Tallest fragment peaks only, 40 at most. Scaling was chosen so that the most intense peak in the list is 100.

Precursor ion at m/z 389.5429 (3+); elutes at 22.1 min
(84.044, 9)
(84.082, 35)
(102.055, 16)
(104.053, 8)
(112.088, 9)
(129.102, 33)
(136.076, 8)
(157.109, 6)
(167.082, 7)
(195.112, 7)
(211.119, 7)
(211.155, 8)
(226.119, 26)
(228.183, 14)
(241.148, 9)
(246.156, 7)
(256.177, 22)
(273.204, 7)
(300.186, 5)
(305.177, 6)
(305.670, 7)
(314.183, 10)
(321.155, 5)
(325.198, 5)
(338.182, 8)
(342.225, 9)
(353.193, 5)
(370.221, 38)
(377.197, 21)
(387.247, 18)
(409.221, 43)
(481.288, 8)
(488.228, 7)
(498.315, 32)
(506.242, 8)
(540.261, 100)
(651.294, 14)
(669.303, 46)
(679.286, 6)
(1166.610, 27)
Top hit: RVNKEMARY
Confidence: 0.99
Chemical formula: C49H83N17O14S | Matched intensity: 75% | Backbone bonds with an ion: 6 of 8 | Source protein: Histone RNA hairpin-binding protein (SLBP, Q14493) | Observed mass: 1165.607 Da | Order taken from the database: R1-V2, R8-Y9
Fragment assignments:
84.044 imm(E-H2O)
84.082 imm(K-NH3)
102.055 imm(E)
104.053 imm(M)
112.088 imm(R-NH3)
136.076 imm(Y)
228.183 a2
241.148 b4-NH3^2+
256.177 b2
305.177 b5-H2O^2+
305.670 b5-NH3^2+
314.183 b5^2+
321.155 y2-NH3
338.182 y2
342.225 a3
353.193 b3-NH3
370.221 b3
409.221 y3
481.288 b4-NH3
488.228 internal EMAR
498.315 b4
540.261 y4
651.294 y5-H2O
669.303 y5
1166.610 precursor

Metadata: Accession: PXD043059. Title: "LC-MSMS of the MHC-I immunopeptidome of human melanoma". The sample analysed here came from Homo sapiens. Sample conditions: extract: MHC class I immunoprecipitated peptides. Digestion protocol: none (no protease). Acquisition instrument: orbitrap.